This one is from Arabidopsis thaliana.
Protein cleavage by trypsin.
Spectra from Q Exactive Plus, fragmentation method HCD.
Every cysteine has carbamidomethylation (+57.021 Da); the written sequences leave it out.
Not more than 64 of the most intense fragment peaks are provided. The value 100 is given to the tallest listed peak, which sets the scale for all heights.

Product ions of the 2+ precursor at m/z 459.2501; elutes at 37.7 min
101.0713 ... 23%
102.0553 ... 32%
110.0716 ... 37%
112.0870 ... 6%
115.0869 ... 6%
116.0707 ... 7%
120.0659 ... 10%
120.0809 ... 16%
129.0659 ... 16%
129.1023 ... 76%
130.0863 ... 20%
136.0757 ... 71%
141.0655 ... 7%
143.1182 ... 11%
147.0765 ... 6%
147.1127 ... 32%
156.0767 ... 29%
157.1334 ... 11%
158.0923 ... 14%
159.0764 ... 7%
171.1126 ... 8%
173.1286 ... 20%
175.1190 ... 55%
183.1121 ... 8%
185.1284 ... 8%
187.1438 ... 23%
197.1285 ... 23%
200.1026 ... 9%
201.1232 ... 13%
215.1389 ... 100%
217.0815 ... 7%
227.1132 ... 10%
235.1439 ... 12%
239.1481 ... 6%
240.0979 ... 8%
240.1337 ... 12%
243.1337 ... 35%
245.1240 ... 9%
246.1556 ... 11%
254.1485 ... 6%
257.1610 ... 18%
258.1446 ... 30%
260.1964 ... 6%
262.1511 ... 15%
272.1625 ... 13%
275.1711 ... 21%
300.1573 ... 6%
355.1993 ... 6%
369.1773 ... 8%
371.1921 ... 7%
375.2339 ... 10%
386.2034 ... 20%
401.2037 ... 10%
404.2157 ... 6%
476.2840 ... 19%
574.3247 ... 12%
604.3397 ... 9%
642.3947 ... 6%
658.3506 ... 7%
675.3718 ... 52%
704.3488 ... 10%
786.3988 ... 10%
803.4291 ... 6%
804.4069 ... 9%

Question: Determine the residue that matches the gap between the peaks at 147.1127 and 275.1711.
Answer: The spacing comes out at 128.0584. That corresponds to glutamine (Q), residue mass 128.0586.

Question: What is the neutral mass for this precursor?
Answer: Multiplying (m/z − 1.00728) by 2 gives a neutral mass of 916.486 Da.

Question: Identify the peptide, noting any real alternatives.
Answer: LETGLEQK
Estimated confidence: almost certain

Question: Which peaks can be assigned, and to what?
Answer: 147.1127 y1 +K, 275.1711 y2 +Q, 404.2157 y3 +E, 574.3247 y5 +GL, 675.3718 y6 +T, 804.4069 y7 +E, 243.1337 b2 +LE, 401.2037 b4 +TG, 129.1023 y1-H2O, 130.0863 y1-NH3, 257.1610 y2-H2O, 258.1446 y2-NH3, 386.2034 y3-H2O, 658.3506 y6-NH3, 786.3988 y7-H2O, 215.1389 a2, 254.1485 internal-TGL-H2O, 272.1625 internal-TGL, 300.1573 internal-GLE, 371.1921 internal-LEQ, 101.0713 imm. Q, 102.0553 imm. E

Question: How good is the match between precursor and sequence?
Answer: We calculate m/z 459.2506, so the error is -1.0 ppm.

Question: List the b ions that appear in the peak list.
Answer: b2 and b4.

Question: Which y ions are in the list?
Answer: y1, y2, y3, y5, y6 and y7.

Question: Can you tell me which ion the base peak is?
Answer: The peak at m/z 215.1389 is a2: the first 2 residues (LE), charge 1+, minus CO.